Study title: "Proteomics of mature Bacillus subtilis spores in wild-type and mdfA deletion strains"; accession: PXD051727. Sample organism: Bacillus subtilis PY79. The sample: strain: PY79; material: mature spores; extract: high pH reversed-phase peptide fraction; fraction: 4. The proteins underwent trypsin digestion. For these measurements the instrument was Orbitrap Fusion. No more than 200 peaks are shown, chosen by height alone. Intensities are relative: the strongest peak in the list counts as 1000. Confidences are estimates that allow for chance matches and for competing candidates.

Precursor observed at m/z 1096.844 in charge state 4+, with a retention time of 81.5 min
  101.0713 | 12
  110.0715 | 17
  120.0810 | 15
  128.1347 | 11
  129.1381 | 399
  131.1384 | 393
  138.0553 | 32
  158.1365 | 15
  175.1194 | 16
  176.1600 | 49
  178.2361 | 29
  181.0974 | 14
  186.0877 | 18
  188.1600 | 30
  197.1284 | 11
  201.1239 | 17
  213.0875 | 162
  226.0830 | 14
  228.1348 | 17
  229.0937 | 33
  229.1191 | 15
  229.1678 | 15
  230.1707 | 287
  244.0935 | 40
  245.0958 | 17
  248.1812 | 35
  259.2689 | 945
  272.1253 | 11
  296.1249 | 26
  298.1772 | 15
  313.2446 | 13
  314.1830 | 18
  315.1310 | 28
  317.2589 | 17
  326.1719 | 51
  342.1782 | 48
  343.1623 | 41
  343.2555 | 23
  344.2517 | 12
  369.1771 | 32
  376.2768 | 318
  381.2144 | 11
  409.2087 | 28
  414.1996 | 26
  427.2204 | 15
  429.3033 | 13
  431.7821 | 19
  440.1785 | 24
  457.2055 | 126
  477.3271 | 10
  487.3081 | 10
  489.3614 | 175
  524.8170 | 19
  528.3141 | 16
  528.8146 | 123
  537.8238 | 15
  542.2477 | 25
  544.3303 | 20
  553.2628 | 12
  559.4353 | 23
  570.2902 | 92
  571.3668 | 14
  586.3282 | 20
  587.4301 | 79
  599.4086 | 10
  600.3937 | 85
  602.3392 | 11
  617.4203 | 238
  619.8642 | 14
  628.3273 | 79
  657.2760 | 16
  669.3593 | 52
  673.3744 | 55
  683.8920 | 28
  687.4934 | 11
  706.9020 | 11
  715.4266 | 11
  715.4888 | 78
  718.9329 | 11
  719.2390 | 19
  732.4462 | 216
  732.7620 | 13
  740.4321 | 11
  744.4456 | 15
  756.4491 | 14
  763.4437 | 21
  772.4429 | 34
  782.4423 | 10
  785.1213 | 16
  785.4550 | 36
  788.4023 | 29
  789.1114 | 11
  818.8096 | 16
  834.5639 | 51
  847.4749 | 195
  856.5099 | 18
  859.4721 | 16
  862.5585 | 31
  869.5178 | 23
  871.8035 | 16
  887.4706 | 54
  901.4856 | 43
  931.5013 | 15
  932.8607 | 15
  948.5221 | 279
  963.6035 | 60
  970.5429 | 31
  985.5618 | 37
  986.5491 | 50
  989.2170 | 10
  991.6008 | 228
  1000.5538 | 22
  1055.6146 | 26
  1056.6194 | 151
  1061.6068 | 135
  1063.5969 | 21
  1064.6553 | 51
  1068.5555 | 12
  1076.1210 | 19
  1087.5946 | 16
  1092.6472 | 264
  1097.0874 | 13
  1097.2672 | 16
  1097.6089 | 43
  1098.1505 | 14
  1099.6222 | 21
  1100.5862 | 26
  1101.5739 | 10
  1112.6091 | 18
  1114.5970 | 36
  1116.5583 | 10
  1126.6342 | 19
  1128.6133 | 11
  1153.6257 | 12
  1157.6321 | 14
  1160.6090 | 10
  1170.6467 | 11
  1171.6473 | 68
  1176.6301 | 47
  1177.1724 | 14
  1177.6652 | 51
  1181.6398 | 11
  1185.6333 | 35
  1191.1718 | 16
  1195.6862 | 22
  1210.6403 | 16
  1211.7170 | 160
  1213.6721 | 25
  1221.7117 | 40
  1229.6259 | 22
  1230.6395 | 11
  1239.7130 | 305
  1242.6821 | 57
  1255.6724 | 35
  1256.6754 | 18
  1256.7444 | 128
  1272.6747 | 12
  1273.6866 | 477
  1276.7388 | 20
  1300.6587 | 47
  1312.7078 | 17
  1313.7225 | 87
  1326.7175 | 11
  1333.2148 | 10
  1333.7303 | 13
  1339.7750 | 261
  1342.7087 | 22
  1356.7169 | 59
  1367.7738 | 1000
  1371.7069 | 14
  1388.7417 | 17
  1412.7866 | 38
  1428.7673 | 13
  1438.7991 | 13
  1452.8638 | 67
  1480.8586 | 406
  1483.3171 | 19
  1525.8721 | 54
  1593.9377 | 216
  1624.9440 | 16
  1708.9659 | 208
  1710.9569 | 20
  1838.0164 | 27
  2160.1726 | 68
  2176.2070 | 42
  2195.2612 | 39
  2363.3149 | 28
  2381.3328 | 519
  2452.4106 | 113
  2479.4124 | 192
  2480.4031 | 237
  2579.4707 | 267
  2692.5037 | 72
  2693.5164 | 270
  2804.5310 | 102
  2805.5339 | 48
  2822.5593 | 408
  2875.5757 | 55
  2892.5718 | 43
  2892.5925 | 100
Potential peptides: {"(+229.16)-K(+229.16)QFETFQILN(+0.98)EK(+229.16)GEVVNEAAM(+15.99)PDLTDDQLK(+229.16)": "95%"}
Chemical formula: C183[13C]16H319N41[15N]4O62S
Matched intensity: 65%
Cleavages seen: 25 of 29
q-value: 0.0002
Source protein: Pyruvate dehydrogenase E1 component subunit alpha (pdhA, P21881)
Organism: Bacillus subtilis
Neutral mass: 4383.347 Da
Fragment ions:
* 101.0713 = imm(Q)
* 120.0810 = imm(F)
* 128.1347 = reporter
* 129.1381 = reporter
* 131.1384 = reporter
* 201.1239 = internal LN(+0.98)-CO
* 213.0875 = internal PD
* 226.0830 = internal NE-H2O
* 229.1191 = internal LN(+0.98)
* 230.1707 = whole tag
* 244.0935 = internal NE
* 245.0958 = internal M(+15.99)P
* 272.1253 = internal EAA
* 315.1310 = internal NEA
* 326.1719 = internal PDL
* 343.1623 = internal VNE
* 376.2768 = y1+
* 414.1996 = internal VNEA
* 427.2204 = internal PDLT
* 431.7821 = b3++
* 487.3081 = internal EK(+229.16)
* 489.3614 = y2+
* 537.8238 = b5-H2O++
* 542.2477 = internal PDLTD
* 544.3303 = internal EK(+229.16)G
* 559.4353 = a1+
* 587.4301 = b1+
* 599.4086 = y3-H2O+
* 600.3937 = y3-NH3+
* 602.3392 = internal N(+0.98)EK(+229.16)
* 617.4203 = y3+
* 657.2760 = internal PDLTDD
* 673.3744 = internal EK(+229.16)GE
* 687.4934 = a2+
* 715.4266 = y4-NH3+
* 715.4888 = b2+
* 732.4462 = y4+
* 834.5639 = a3+
* 847.4749 = y5+
* 862.5585 = b3+
* 931.5013 = y6-NH3+
* 948.5221 = y6+
* 963.6035 = a4+
* 991.6008 = b4+
* 1061.6068 = y7+
* 1064.6553 = a5+
* 1092.6472 = b5+
* 1176.6301 = y8+
* 1191.1718 = b14++
* 1211.7170 = a6+
* 1221.7117 = b6-H2O+
* 1239.7130 = b6+
* 1255.6724 = y9-H2O+
* 1256.6754 = y9-H2O+ 13C
* 1273.6866 = y9+
* 1339.7750 = a7+
* 1356.7169 = y10-CH4SO+
* 1367.7738 = b7+
* 1438.7991 = b19-NH3++
* 1452.8638 = a8+
* 1480.8586 = b8+
* 1593.9377 = b9+
* 1708.9659 = b10+
* 1838.0164 = b11+
* 2195.2612 = b12+
* 2363.3149 = b14-H2O+
* 2381.3328 = b14+
* 2579.4707 = b16+
* 2693.5164 = b17+
* 2804.5310 = b18-H2O+
* 2805.5339 = b18-H2O+ 13C
* 2822.5593 = b18+
* 2875.5757 = b19-H2O+